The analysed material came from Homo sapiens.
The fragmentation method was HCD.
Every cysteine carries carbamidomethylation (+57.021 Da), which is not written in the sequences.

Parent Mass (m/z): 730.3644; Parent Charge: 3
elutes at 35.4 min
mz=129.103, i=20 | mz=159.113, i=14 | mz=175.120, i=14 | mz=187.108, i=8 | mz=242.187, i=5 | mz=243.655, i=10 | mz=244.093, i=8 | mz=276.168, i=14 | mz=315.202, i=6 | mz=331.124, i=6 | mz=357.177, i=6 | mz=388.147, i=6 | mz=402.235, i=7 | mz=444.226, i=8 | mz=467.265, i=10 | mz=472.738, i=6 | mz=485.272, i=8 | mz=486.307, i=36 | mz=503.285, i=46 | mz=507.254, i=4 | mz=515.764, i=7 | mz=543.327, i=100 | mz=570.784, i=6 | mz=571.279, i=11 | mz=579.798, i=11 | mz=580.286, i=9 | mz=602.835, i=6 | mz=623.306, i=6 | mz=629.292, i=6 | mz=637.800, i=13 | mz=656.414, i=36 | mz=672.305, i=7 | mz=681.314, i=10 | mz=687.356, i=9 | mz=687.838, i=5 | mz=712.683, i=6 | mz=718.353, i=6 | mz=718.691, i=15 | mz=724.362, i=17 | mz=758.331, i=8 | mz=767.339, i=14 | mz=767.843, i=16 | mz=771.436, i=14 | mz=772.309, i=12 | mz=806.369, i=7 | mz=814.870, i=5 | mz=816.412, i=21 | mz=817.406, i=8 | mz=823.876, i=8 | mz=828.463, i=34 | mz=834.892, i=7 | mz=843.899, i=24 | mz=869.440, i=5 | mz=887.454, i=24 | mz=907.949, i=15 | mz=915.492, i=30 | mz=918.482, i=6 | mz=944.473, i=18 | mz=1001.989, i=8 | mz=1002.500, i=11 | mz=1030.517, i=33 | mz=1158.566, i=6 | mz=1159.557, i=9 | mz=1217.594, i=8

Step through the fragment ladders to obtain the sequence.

Precursor m/z = 730.3644, charge = 3+, neutral mass = 2188.071 Da.

Start at 19.018 (water plus a proton) and follow the y series from the C-terminus:
y1 175.120: +156.102 = R
y2 276.168: +101.048 = T
y4 486.307: +210.139 = tentatively L/I + P, order unknown
y5 543.327: +57.020 = G
y6 656.414: +113.087 = L/I
y7 771.436: +115.022 = D
y8 828.463: +57.027 = G
y9 915.492: +87.029 = S
y10 1030.517: +115.025 = D
y11 1158.566: +128.049 = Q
Subtract the last y ion from the whole peptide (MH+): 1030.51 = an unread stretch

b ions: N-terminus first, starting mass one proton (1.007):
b? 315.202: +314.195 = an unread stretch
b? 402.235: +87.033 = S
b? 503.285: +101.050 = T
b? 687.356: +184.071 = tentatively P + S, order unknown
b? 816.412: +129.056 = E
b? 887.454: +71.042 = A
b? 944.473: +57.019 = G
b? 1159.557: +215.084 = tentatively N + T, or Q + S, order unknown

b 944.473 plus y 1158.566 differs from the neutral mass plus two protons by 87.05 = S

Combined: {314.195}ST{184.071}EAGSQDSGDLG{210.139}TR. These steps give only the mass of each gap. L stands for leucine or isoleucine, which have the same mass.

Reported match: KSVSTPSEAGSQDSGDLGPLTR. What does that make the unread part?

KSV accounts for the 314.195 gap (calc. 314.195).
PS accounts for the 184.071 gap (calc. 184.085).
PL accounts for the 210.139 gap (calc. 210.137).
Its calculated mass is 2188.061 Da, and the precursor gives 2188.071.

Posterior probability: 99%
Peak assignments: 175.120 y1 +R, 276.168 y2 +T, 486.307 y4 +PL, 243.655 y4^2, 543.327 y5 +G, 656.414 y6 +L, 771.436 y7 +D, 828.463 y8 +G, 915.492 y9 +S, 1030.517 y10 +D, 515.764 y10^2, 1158.566 y11 +Q, 579.798 y11^2, 623.306 y12^2 +S, 843.899 y17^2, 315.202 b3 +KSV, 402.235 b4 +S, 503.285 b5 +T, 687.356 b7 +PS, 816.412 b8 +E, 887.454 b9 +A, 444.226 b9^2, 944.473 b10 +G, 472.738 b10^2, 1159.557 b12 +SQ, 580.286 b12^2, 637.800 b13^2 +D, 681.314 b14^2 +S, 767.339 b16^2 +GD, 823.876 b17^2 +L, 570.784 y11-H2O^2, 834.892 y17-H2O^2, 485.272 b5-H2O, 869.440 b9-H2O, 507.254 b11-H2O^2, 571.279 b12-H2O^2, 629.292 b13-NH3^2, 672.305 b14-H2O^2, 758.331 b16-H2O^2, 814.870 b17-H2O^2, 724.362 precursor-H2O^3, 159.113 internal SV-CO, 187.108 internal SV, 244.093 internal QD, 331.124 internal SQD, 388.147 internal GSQD, 767.843 b16^2+i